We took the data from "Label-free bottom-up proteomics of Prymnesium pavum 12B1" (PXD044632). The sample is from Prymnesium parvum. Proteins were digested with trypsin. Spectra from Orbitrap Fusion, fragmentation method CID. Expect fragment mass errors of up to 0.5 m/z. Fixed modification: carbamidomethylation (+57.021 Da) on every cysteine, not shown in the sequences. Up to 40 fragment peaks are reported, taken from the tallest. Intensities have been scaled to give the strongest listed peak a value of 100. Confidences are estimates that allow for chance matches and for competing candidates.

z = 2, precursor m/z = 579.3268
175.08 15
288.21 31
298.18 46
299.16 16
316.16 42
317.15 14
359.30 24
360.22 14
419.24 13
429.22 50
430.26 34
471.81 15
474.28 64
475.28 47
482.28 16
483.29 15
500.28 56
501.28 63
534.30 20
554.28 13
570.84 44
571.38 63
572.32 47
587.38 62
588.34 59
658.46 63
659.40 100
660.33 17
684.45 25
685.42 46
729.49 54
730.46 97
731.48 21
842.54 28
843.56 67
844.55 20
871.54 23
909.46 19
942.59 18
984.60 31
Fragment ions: y4 = 474.28 | y6 = 658.46 | b6 = 571.38 | y5 = 587.38 | b5 = 500.28 | y7 = 729.49 | b4 = 429.22 | b3-H2O = 298.18 | b3 = 316.16 | y2 or a3 = 288.21 | y8 = 842.54 | b7 = 684.45 | y3 = 359.30 | b5-H2O = 482.28 | y1 = 175.08
First choice: DTVLAAIDALR
ID confidence: confident, 99%
Alternatives: n/a
Mods: none
Matched intensity: 42%
Bonds covered: 7 of 10
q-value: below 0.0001
Protein match: 3,4-dihydroxy-2-butanone 4-phosphate synthase (AB1Y20_000164, A0AB34K7F1)
Position in protein: 12-22
Observed mass: 1156.639 Da
Order not fixed by the main ion series: D1-V3, A9-L10